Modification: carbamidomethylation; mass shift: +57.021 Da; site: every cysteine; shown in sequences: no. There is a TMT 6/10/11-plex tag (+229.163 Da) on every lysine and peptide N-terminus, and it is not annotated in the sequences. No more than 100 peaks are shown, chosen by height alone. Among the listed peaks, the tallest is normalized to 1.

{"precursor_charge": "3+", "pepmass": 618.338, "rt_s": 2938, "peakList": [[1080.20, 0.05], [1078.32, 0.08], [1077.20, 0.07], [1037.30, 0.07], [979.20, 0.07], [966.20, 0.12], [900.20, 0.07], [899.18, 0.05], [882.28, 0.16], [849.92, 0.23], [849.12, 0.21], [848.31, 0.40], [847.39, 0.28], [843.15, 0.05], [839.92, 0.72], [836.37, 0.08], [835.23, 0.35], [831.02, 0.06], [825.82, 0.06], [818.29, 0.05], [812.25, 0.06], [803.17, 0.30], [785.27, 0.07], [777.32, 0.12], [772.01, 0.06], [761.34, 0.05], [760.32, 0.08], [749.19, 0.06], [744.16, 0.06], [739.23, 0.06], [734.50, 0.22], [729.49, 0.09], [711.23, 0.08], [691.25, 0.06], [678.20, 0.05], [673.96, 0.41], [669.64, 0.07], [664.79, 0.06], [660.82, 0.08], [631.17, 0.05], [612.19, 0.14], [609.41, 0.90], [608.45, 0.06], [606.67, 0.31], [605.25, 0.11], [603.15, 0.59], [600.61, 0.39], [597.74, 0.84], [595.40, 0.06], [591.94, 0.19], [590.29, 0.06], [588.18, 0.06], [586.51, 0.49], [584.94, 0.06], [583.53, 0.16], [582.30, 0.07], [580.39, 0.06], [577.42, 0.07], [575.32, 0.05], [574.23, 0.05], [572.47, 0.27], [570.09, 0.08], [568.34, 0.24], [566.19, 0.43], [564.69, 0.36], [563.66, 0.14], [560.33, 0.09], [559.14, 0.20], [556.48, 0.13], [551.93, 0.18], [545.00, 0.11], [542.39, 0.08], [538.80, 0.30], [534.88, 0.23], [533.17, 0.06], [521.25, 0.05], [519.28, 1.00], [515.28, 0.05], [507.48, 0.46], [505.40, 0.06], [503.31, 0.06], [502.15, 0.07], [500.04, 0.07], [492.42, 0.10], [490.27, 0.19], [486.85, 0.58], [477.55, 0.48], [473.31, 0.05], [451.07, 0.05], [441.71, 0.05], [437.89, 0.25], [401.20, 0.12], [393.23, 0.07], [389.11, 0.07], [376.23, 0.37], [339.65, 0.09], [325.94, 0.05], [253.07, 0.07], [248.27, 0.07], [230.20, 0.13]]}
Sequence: YREVPPPYDMK [99%]
Calculated mass: 1851.9959 Da; Intensity explained: 17%; Protein match: E3 ubiquitin-protein ligase RBBP6 (RBBP6, Q7Z6E9); Observed mass: 1851.992 Da
Fragment matches: 507.48 is y2, 673.96 is b9++, 376.23 is y1, 538.80 is y7++, 437.89 is b5++, 534.88 is b7++, 490.27 is y6++ or y2-NH3, 882.28 is y5, 777.32 is b4, 605.25 is y3-NH3, 339.65 is b3++, 760.32 is b4-NH3, 785.27 is y4, 441.71 is y5++, 761.34 is b4-NH3 13C, 521.25 is a2

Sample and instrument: The sample is from Homo sapiens. Digestion was done with trypsin. The measurements used Orbitrap Fusion as the mass spectrometer and CID for fragmentation. Fragment tolerance: 0.5 m/z.